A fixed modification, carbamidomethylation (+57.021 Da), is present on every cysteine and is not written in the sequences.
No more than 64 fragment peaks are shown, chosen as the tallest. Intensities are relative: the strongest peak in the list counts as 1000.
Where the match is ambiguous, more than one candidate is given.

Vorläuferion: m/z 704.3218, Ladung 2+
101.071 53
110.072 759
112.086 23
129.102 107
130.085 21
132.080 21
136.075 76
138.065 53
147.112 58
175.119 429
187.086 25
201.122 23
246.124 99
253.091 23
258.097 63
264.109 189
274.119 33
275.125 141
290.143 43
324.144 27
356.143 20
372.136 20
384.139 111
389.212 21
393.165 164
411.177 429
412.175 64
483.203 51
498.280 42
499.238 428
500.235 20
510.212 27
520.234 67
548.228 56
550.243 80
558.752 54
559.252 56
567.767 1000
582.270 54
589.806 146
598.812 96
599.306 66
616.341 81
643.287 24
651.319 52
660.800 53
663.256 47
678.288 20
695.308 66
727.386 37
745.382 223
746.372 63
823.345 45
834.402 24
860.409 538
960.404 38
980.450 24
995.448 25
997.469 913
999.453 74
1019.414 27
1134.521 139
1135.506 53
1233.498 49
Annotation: y1 +R at 175.12; y2 +D at 290.14; y3 +V at 389.21; y5 +NL at 616.34; y6 +E at 745.38; y7 +D at 860.41; y8 +H at 997.47; y8 2+ at 499.24; y9 +H at 1134.52; y9 2+ at 567.77; y10 2+ +W at 660.80; b2 +SW at 274.12; b3 +H at 411.18; b4 +H at 548.23; b5 +D at 663.26; b8 +ENL at 1019.41; b8 2+ at 510.21; y5-NH3 at 599.31; y6-H2O at 727.39; y8-NH3 at 980.45; y9-H2O 2+ at 558.75; y9-NH3 2+ at 559.25; b3-H2O at 393.17; a2 at 246.12; precursor-H2O 2+ at 695.31; int(HD) at 253.09; int(HH) at 275.13; int(WH) at 324.14; immonium H at 110.07; immonium R-NH3 at 112.09
Proposed peptide: SWHHDENLVDR (confidence 99%)
PTMs: none; Monoisotopic mass: 1406.6327 Da; Mass error: -2.6 ppm; Matched intensity: 76%; Backbone bonds with an ion: 9 of 10; Source protein: Alpha-ketoglutarate-dependent dioxygenase FTO (FTO, Q9C0B1); Location: 229-239; Measured neutral mass: 1406.629 Da

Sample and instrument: Sample source (organism): Homo sapiens. The sample: run type: fraction series; strain: Hep3B; material: cells; health: hepatocellular carcinoma; method: Q Exactive, data-dependent LC-MS/MS; fraction: fraction 19. The data were collected using HCD fragmentation.